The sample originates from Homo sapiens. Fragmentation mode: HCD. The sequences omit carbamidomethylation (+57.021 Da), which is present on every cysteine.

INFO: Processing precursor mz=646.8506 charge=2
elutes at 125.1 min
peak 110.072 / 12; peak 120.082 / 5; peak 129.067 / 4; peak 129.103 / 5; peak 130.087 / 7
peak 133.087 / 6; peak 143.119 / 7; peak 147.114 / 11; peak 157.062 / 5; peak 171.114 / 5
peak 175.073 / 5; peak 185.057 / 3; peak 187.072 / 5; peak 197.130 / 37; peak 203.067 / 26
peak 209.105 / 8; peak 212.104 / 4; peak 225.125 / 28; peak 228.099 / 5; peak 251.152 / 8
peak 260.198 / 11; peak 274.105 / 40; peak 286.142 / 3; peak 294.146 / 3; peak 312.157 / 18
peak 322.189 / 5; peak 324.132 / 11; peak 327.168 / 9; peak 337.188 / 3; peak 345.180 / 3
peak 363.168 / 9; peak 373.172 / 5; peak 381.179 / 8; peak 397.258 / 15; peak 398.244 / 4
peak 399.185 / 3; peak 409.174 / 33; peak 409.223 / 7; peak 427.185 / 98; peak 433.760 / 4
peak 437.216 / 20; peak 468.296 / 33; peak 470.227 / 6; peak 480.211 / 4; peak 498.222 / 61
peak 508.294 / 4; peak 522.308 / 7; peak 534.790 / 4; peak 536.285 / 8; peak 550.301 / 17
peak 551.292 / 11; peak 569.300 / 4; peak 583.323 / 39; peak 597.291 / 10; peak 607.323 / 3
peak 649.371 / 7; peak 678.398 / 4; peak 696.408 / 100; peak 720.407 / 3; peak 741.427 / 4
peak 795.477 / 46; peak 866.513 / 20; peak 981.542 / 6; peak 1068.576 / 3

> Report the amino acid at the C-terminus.
K (lysine).

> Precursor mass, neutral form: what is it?
1291.687 Da, calculated as (m/z − 1.00728) × 2.

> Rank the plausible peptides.
(-17.03)-QISDAVLDAHLK, 99%

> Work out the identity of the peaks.
110.07 is Imm-H, 129.10 is y(1)-18, 130.09 is y(1)-17, 143.12 is AV-28 internal, 147.11 is y(1), 171.11 is AV internal, 175.07 is SD-28 internal, 185.06 is SD-18 internal, 187.07 is DA internal, 197.13 is a(2), 203.07 is SD internal, 209.11 is AH internal, 225.13 is b(2), 251.15 is HL internal, 260.20 is y(2), 274.11 is SDA internal, 286.14 is DAV internal, 294.15 is b(3)-18, 312.16 is b(3), 322.19 is AHL internal, 324.13 is DAH internal, 373.17 is SDAV internal, 397.26 is y(3), 398.24 is y(7)^2, 409.17 is b(4)-18, 427.19 is b(4), 433.76 is y(8)^2, 437.22 is LDAH internal, 468.30 is y(4), 470.23 is a(5), 480.21 is b(5)-18, 498.22 is b(5), 534.79 is y(10)^2, 569.30 is a(6), 583.32 is y(5), 597.29 is b(6), 678.40 is y(6)-18, 696.41 is y(6), 795.48 is y(7), 866.51 is y(8), 981.54 is y(9), 1068.58 is y(10)

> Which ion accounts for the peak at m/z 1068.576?
m/z 1068.576 is assigned as y(10), that is, the last 10 residues (SDAVLDAHLK), charge 1+.

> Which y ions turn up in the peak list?
y1, y2, y3, y4, y5, y6, y7, y8, y9 and y10.

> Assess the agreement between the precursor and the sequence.
Calc. m/z 646.8459, error +7.3 ppm.

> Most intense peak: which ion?
It is y(6) at m/z 696.408: the last 6 residues (LDAHLK), charge 1+.